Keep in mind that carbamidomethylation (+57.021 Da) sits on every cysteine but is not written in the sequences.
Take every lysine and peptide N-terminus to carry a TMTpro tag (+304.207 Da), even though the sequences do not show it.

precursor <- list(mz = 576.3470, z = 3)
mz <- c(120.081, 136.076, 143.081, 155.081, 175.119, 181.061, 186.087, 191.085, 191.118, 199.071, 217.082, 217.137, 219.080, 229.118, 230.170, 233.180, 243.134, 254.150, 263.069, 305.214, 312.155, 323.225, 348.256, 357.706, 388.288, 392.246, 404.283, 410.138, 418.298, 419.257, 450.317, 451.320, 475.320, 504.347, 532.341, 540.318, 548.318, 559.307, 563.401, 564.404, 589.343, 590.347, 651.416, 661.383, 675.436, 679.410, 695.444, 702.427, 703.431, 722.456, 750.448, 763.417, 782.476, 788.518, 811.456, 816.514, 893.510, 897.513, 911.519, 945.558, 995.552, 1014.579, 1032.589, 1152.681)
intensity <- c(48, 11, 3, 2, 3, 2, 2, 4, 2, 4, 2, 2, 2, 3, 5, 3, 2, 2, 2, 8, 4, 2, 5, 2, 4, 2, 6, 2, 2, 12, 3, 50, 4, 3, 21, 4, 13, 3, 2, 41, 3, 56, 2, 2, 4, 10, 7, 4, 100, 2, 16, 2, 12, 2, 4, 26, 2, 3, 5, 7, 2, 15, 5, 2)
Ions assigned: {"451.320": "y1", "564.404": "y2", "695.444": "y3", "782.476": "y4", "911.519": "y5", "404.283": "b1", "475.320": "b2", "590.347": "b3", "703.431": "b4", "816.514": "b5", "945.558": "b6", "1032.589": "b7", "893.510": "y5-H2O", "1014.579": "b7-H2O", "675.436": "a4", "788.518": "a5", "191.085": "internal SM-CO", "199.071": "internal ES-H2O", "217.082": "internal ES", "219.080": "internal SM", "229.118": "internal DL", "243.134": "internal IE", "305.214": "intact tag"}
Candidates, best first:
1. VADLIESMLK: secure, 99%
Modified residues: only the fixed ones
Chemical formula: C65[13C]14H137N13[15N]4O22S
Error: -0.2 ppm
Share of listed intensity explained: 62%
Bond coverage: 9 of 9
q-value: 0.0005
Protein match: L-lactate dehydrogenase B chain (Ldhb, P42123)
Organism: Rattus norvegicus
Termini: one end was not made by the enzyme
Residues whose order the peaks leave open: none

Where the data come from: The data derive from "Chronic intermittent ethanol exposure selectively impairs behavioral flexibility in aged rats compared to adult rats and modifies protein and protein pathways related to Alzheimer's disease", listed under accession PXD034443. The sample analysed here came from Rattus norvegicus. Recorded for this sample: material: hippocampus; time: aged (70 weeks old at start); tmt mix: ethanol gavage and water gavage rats; fraction: 5. Digestion: trypsin. Which instrument? Q Exactive HF.